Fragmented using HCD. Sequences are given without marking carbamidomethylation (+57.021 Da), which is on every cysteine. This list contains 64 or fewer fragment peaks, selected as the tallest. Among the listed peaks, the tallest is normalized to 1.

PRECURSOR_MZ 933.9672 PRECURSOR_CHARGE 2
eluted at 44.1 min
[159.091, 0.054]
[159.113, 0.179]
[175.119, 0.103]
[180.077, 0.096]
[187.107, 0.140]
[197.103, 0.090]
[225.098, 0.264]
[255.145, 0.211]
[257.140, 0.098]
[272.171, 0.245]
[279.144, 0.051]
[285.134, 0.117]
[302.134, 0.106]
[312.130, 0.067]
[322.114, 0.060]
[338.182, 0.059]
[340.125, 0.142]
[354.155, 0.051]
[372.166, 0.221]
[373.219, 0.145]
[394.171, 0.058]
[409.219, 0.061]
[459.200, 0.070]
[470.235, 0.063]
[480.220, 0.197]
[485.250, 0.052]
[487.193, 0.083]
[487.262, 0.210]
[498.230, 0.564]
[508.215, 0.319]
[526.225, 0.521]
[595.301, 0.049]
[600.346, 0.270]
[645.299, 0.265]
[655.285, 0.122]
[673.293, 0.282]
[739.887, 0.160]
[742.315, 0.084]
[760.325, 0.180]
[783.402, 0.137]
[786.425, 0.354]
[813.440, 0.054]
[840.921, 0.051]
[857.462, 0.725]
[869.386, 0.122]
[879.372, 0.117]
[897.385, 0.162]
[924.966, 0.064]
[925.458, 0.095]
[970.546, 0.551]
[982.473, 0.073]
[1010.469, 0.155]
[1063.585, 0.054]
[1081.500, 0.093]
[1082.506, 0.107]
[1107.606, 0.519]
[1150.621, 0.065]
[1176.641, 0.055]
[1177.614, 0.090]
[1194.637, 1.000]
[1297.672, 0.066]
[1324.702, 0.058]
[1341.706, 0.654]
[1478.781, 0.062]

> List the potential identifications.
- SVDSHFSHLAWINTPR [0.99]

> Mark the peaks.
y1 175.119; y2 272.171; y3 373.219; y4 487.262; y5 600.346; y6 786.425; y7 857.462; y8 970.546; y9 1107.606; y10 1194.637; y11 1341.706; y12++ 739.887; y13++ 783.402; y14++ 840.921; b2 187.107; b3 302.134; b5 526.225; b6 673.293; b7 760.325; b8 897.385; b9 1010.469; b10 1081.500; y2-NH3 255.145; y4-NH3 470.235; y10-NH3 1177.614; b5-H2O 508.215; b6-H2O 655.285; b7-H2O 742.315; b8-H2O 879.372; a2 159.113; a5 498.230; a6 645.299; a8 869.386; a9 982.473; precursor-H2O++ 924.966; precursor-NH3++ 925.458; int SH-CO 197.103; int SH 225.098; int HF-CO 257.140; int HF 285.134; int DSH-H2O 322.114; int SHL 338.182; int DSH 340.125; int SHF-H2O 354.155; int SHF 372.166; int SHLA 409.219; int SHFS 459.200; int FSHL 485.250; int DSHF 487.193; Imm-W 159.091; b10 iso1 1082.506

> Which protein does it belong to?
Thioredoxin-dependent peroxide reductase, mitochondrial (PRDX3, P30048), residues 133 to 148.

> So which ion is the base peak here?
The m/z 1194.637 peak is y10, meaning the last 10 residues (SHLAWINTPR), charge 1+.

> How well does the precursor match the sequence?
Taking 933.9659 as the calculated m/z, the error equals +1.4 ppm.